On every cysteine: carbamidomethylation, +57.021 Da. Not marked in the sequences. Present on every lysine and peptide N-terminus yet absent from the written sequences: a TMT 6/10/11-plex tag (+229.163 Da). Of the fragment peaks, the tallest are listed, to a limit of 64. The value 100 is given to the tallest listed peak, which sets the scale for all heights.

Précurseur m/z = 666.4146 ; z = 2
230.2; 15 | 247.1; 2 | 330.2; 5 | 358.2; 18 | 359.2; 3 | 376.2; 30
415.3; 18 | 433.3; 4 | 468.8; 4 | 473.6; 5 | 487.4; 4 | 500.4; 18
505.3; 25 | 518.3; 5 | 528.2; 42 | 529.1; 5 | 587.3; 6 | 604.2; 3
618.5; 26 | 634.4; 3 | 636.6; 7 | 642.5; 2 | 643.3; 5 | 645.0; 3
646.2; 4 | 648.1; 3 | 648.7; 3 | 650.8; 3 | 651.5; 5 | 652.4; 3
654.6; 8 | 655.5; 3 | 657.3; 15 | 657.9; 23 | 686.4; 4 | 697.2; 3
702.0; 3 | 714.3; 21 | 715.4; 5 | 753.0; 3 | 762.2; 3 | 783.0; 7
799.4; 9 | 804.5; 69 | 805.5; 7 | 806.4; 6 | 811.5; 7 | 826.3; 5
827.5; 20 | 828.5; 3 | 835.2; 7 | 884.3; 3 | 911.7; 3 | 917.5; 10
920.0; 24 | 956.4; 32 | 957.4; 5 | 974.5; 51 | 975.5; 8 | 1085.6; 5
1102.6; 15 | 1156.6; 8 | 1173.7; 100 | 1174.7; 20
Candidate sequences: {"QGIWIEK": "very strong, 99%"}
Modifications: only the fixed ones
Molecular formula: C57[13C]8H104N12[15N]2O15
Calculated mass: 1330.8015 Da
Precursor error: +9.9 ppm
Explained intensity: 55%
Bond coverage: 6 of 6
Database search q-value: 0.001
Precursor neutral mass: 1330.815 Da
Marked peaks: 330.2 a1; 358.2 b1; 376.2 y1; 415.3 b2; 500.4 a3; 505.3 y2; 528.2 b3; 529.1 b3 13C; 618.5 y3; 657.3 prec-H2O^2; 686.4 a4; 714.3 b4; 715.4 b4 13C; 804.5 y4; 805.5 y4 13C; 827.5 b5; 828.5 b5 13C; 917.5 y5; 956.4 b6; 957.4 b6 13C; 974.5 y6; 975.5 y6 13C

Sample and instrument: The sample under study is from Escherichia coli. The sample: strain: DH5-alpha; material: cell lysate digest; medium: LB broth. Peptides were generated by digestion with trypsin. Measured on Orbitrap Fusion (CID). Fragment masses are of low resolution, good to about 0.5 m/z.